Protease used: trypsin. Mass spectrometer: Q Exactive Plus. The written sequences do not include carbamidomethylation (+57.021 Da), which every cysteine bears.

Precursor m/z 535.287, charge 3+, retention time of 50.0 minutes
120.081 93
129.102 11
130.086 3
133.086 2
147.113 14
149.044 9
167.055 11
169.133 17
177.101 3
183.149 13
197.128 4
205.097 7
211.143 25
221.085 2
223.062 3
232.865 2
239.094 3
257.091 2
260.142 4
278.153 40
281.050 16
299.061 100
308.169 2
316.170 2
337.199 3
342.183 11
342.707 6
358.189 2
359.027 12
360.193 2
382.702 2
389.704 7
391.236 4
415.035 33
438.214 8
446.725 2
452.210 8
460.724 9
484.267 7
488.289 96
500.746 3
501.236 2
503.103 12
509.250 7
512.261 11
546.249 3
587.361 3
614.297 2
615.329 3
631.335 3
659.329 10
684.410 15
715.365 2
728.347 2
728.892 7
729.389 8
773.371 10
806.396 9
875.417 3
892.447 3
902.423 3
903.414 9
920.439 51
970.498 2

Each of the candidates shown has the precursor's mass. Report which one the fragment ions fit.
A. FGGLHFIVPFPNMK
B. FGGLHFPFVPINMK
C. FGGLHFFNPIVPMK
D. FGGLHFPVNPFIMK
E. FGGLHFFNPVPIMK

Answer: E

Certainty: 99%
Peak assignments:
Imm-F 120.081
y1-H2O 129.102
y1-NH3 130.086
y1 147.113
int PV-CO 169.133
a2 177.101
int PI-CO 183.149
int PV 197.128
b2 205.097
int PI 211.143
y2-H2O 260.142
y2 278.153
int GLH 308.169
int PIM 342.183
y6²⁺ 342.707
y3 391.236
b8-NH3²⁺ 452.210
b8²⁺ 460.724
a5 484.267
y4 488.289
b9²⁺ 509.250
b5 512.261
int HFFN 546.249
y5 587.361
y10²⁺ 615.329
a6 631.335
b6 659.329
y6 684.410
y13²⁺ 728.892
y13²⁺ isotope 729.389
b7 806.396
a8 892.447
b8-H2O 902.423
b8-NH3 903.414
b8 920.439